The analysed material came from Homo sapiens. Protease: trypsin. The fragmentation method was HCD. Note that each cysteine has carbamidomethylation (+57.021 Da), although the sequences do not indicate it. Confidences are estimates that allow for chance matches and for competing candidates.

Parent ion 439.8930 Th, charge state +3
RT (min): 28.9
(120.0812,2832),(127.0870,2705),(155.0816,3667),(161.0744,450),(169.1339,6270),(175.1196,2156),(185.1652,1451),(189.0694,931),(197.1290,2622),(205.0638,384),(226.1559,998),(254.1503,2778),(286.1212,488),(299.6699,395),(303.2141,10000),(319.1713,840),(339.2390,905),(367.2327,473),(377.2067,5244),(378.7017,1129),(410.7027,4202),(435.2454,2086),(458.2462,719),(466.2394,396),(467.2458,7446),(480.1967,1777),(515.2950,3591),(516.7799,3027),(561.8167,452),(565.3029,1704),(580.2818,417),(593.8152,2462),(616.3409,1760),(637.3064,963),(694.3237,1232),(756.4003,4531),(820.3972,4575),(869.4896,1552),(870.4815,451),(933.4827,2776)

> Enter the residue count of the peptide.
Residues: 12.

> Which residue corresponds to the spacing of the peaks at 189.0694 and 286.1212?
Delta = 97.0518; match: proline (P) (residue mass 97.0528).

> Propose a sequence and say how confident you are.
MGPVIGM[Oxidation]TPDKR
Certainty: high, 99%

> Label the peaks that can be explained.
127.0870 [internal GP-CO], 155.0816 [internal GP], 161.0744 [a2], 169.1339 [internal PV-CO], 175.1196 [y1], 189.0694 [b2], 197.1290 [internal PV], 205.0638 [internal GM[Oxidation]], 254.1503 [internal GPV], 286.1212 [b3], 299.6699 [y5-H2O^2], 303.2141 [y2], 367.2327 [internal GPVI], 377.2067 [y10^3], 378.7017 [y7-CH4SO^2], 410.7027 [y7^2], 435.2454 [y8-CH4SO^2], 467.2458 [y8^2], 515.2950 [y4], 516.7799 [y9^2], 561.8167 [y11-CH4SO^2], 565.3029 [y10^2], 593.8152 [y11^2], 616.3409 [y5], 756.4003 [y7-CH4SO], 820.3972 [y7], 869.4896 [y8-CH4SO], 933.4827 [y8]